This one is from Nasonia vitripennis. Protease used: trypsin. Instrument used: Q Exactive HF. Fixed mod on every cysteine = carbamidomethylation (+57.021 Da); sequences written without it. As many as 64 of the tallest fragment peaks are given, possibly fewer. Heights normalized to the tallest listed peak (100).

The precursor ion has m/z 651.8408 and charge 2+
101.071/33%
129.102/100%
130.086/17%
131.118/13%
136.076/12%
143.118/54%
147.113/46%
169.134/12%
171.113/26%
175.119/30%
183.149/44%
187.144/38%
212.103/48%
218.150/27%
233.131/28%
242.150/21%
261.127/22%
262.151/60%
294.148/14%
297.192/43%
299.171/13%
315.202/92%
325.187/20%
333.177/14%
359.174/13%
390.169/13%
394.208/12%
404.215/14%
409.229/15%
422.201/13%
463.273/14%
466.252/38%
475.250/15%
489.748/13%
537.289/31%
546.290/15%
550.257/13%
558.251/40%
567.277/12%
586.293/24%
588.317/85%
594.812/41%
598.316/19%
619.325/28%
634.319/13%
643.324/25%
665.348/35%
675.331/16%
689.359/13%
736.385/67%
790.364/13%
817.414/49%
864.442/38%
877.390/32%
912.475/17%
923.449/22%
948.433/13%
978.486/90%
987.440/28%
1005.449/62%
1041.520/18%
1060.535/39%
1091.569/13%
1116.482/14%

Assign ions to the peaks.
y1 175.119 | y3 409.229 | y4 466.252 | y5 537.289 | y6 665.348 | y6^2 333.177 | y7 736.385 | y8 864.442 | y9 978.486 | y9^2 489.748 | y10 1091.569 | y10^2 546.290 | y11^2 594.812 | b3 212.103 | b4 325.187 | b5-NH3 422.201 | b6-NH3 550.257 | a4 297.192 | p-NH3^2 643.324 | imm(Q) 101.071

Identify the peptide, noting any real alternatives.
#1 GGPINQAQAGPHR - 0.90
Likely co-fragmented peptide: AVQGASDEAAADAK, 2+, precursor 652.31. Ions: y1 147.113 | b2 171.113 | y2 218.150 | b3 299.171 | y4 404.215 | y5 475.250 | y7 675.331 | y9 877.390 | y11 1005.449